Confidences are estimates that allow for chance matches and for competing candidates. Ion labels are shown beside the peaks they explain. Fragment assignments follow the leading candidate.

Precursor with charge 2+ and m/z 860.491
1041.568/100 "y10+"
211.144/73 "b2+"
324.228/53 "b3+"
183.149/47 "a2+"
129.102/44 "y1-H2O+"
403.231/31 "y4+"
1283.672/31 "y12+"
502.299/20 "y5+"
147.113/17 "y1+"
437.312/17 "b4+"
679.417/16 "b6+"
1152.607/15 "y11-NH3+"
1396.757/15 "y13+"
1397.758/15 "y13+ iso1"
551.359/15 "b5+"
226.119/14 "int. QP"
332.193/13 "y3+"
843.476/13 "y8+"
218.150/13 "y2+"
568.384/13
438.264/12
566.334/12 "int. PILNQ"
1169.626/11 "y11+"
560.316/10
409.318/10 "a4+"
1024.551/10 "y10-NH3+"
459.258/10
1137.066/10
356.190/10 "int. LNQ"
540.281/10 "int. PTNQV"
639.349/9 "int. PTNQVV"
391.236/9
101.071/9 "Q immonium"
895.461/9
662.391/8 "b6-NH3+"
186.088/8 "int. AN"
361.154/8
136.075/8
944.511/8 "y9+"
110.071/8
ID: LPILNQPTNQVVANAK
Chance of being right: 0.99
Modifications: none | Elemental formula: C76H130N22O23 | Calculated mass: 1718.9679 Da | Share of listed intensity explained: 87% | Cleavages seen: 12 of 15 | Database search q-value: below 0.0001

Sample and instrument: Proteolytic enzyme: trypsin. The mass spectrometer was Orbitrap Exploris 480.